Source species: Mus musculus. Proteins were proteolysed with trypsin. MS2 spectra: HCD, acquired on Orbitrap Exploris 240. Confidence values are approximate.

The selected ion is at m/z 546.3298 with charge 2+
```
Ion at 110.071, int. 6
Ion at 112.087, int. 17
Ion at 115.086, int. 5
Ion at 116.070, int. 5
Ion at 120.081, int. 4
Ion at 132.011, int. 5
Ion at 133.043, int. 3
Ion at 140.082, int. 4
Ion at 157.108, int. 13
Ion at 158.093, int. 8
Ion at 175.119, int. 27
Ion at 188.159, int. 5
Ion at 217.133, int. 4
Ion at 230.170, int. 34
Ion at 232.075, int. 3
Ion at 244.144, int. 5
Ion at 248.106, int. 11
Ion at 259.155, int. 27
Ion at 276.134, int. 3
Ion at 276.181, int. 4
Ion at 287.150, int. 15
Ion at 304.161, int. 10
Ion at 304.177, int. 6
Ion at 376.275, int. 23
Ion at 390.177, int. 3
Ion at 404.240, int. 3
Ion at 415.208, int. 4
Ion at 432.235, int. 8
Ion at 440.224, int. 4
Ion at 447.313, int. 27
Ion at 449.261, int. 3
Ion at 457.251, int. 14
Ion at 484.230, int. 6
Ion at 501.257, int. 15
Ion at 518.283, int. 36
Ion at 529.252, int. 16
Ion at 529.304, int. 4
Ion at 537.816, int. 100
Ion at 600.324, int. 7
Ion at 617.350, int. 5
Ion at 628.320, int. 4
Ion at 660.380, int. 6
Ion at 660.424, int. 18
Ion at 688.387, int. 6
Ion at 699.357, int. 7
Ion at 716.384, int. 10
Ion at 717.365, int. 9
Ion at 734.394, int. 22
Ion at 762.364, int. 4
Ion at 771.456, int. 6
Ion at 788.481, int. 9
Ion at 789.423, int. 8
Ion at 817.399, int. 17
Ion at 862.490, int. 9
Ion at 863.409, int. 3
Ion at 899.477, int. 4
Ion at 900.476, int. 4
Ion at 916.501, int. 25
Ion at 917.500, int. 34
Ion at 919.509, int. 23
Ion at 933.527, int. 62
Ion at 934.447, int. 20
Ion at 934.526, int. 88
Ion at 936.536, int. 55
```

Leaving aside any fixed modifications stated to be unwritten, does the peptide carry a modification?
Yes: a TMT 6/10/11-plex tag on K7.

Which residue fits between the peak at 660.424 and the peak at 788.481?
The gap comes to 128.057. The residue that fits is glutamine (Q), residue mass 128.059.

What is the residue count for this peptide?
Its length is 7 residues.

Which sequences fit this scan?
  RFQNVAK[+229.1629] | probable

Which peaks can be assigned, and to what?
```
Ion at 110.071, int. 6 n/a
Ion at 112.087, int. 17 R-NH3 immonium
Ion at 115.086, int. 5 n/a
Ion at 116.070, int. 5 n/a
Ion at 120.081, int. 4 F immonium
Ion at 132.011, int. 5 n/a
Ion at 133.043, int. 3 n/a
Ion at 140.082, int. 4 n/a
Ion at 157.108, int. 13 n/a
Ion at 158.093, int. 8 n/a
Ion at 175.119, int. 27 n/a
Ion at 188.159, int. 5 n/a
Ion at 217.133, int. 4 n/a
Ion at 230.170, int. 34 cleaved tag
Ion at 232.075, int. 3 n/a
Ion at 244.144, int. 5 n/a
Ion at 248.106, int. 11 n/a
Ion at 259.155, int. 27 n/a
Ion at 276.134, int. 3 n/a
Ion at 276.181, int. 4 a2+
Ion at 287.150, int. 15 b2-NH3+
Ion at 304.161, int. 10 n/a
Ion at 304.177, int. 6 b2+
Ion at 376.275, int. 23 y1+
Ion at 390.177, int. 3 internal FQN
Ion at 404.240, int. 3 a3+
Ion at 415.208, int. 4 b3-NH3+
Ion at 432.235, int. 8 b3+
Ion at 440.224, int. 4 n/a
Ion at 447.313, int. 27 y2+
Ion at 449.261, int. 3 n/a
Ion at 457.251, int. 14 n/a
Ion at 484.230, int. 6 n/a
Ion at 501.257, int. 15 n/a
Ion at 518.283, int. 36 n/a
Ion at 529.252, int. 16 b4-NH3+
Ion at 529.304, int. 4 n/a
Ion at 537.816, int. 100 p-NH3++
Ion at 600.324, int. 7 n/a
Ion at 617.350, int. 5 n/a
Ion at 628.320, int. 4 b5-NH3+
Ion at 660.380, int. 6 n/a
Ion at 660.424, int. 18 y4+
Ion at 688.387, int. 6 a6+
Ion at 699.357, int. 7 b6-NH3+
Ion at 716.384, int. 10 b6+
Ion at 717.365, int. 9 n/a
Ion at 734.394, int. 22 n/a
Ion at 762.364, int. 4 n/a
Ion at 771.456, int. 6 y5-NH3+
Ion at 788.481, int. 9 y5+
Ion at 789.423, int. 8 n/a
Ion at 817.399, int. 17 n/a
Ion at 862.490, int. 9 n/a
Ion at 863.409, int. 3 n/a
Ion at 899.477, int. 4 n/a
Ion at 900.476, int. 4 n/a
Ion at 916.501, int. 25 n/a
Ion at 917.500, int. 34 n/a
Ion at 919.509, int. 23 n/a
Ion at 933.527, int. 62 n/a
Ion at 934.447, int. 20 n/a
Ion at 934.526, int. 88 n/a
Ion at 936.536, int. 55 n/a
```

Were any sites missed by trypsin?
Missed sites: 1, after R1.